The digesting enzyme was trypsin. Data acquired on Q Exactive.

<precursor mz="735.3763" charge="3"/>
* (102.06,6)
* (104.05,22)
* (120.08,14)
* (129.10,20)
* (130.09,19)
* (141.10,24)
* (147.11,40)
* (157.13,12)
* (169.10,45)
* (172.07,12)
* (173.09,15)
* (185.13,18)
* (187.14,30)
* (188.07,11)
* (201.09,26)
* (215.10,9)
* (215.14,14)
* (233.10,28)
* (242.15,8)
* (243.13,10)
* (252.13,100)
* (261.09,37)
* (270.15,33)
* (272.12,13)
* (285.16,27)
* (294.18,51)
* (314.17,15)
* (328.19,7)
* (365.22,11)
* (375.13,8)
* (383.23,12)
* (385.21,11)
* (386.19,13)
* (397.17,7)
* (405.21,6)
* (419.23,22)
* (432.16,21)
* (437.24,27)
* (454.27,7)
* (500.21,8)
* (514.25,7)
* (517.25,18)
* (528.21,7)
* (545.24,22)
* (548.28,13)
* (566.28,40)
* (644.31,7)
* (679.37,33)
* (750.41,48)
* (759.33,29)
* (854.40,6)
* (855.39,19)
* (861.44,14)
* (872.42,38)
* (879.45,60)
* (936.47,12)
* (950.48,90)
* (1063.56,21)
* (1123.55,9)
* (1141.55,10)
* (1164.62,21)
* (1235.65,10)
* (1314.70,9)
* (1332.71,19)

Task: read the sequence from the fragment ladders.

The precursor is at m/z 735.3763, its charge is 3+, and its neutral mass is 2203.107 Da.

The y ladder begins at 19.018 (water plus a proton) and is read from the C-terminus:
y1 147.11: +128.09 = K
y2 294.18: +147.07 = F
y3 437.24: +143.06 = E(+14.02)
y4 566.28: +129.04 = E
y5 679.37: +113.09 = L/I
y6 750.41: +71.04 = A
y7 879.45: +129.04 = E
y8 950.48: +71.03 = A
y9 1063.56: +113.08 = L/I
y10 1164.62: +101.06 = T
y11 1235.65: +71.03 = A
y12 1332.71: +97.06 = P
From the last y ion to the intact peptide (MH+): 871.40 = a gap (residues unknown)

b ladder, read from the N-terminal end, beginning with a proton (1.007):
b2 261.09: +260.08 = possibly E + M (order not shown)
b3 375.13: +114.04 = N
b4 432.16: +57.03 = G
b5 545.24: +113.08 = L/I
b6 644.31: +99.07 = V
b7 759.33: +115.02 = D
b8 872.42: +113.09 = L/I
b ion 1141.55: +269.13 = a gap (residues unknown)

What the steps support is [260.08]NGLVDLPATLAEALEE(+14.02)FK; they leave the rest open. Any L could be I.

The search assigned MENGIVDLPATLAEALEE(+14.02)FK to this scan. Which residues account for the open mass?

ME weighs 260.083, for the gap of 260.08.
Calculated mass 2203.108 Da; observed 2203.107 Da.

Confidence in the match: 0.85
Annotated peaks:
147.11: y(1)+
294.18: y(2)+
437.24: y(3)+
566.28: y(4)+
679.37: y(5)+
750.41: y(6)+
879.45: y(7)+
950.48: y(8)+
1063.56: y(9)+
1164.62: y(10)+
1235.65: y(11)+
1332.71: y(12)+
261.09: b(2)+
375.13: b(3)+
432.16: b(4)+
545.24: b(5)+
644.31: b(6)+
759.33: b(7)+
872.42: b(8)+
1141.55: b(11)+
129.10: y(1)-H2O+
130.09: y(1)-NH3+
419.23: y(3)-H2O+
548.28: y(4)-H2O+
861.44: y(7)-H2O+
1314.70: y(12)-H2O+
528.21: b(5)-NH3+
854.40: b(8)-H2O+
855.39: b(8)-NH3+
1123.55: b(11)-H2O+
233.10: a(2)+
517.25: a(5)+
141.10: internal PA-CO
157.13: internal LA-CO
169.10: internal PA
172.07: internal NG
173.09: internal AT
185.13: internal LA
187.14: internal TL-CO
201.09: internal AE
215.10: internal VD
215.14: internal TL
243.13: internal LE
252.13: internal PAT-H2O
270.15: internal PAT
272.12: internal AEA
285.16: internal NGI
314.17: internal LAE
328.19: internal IVD
383.23: internal LPAT
385.21: internal GIVD
386.19: internal LEE(+14.02)
454.27: internal PATLA
102.06: imm. E
104.05: imm. M
120.08: imm. F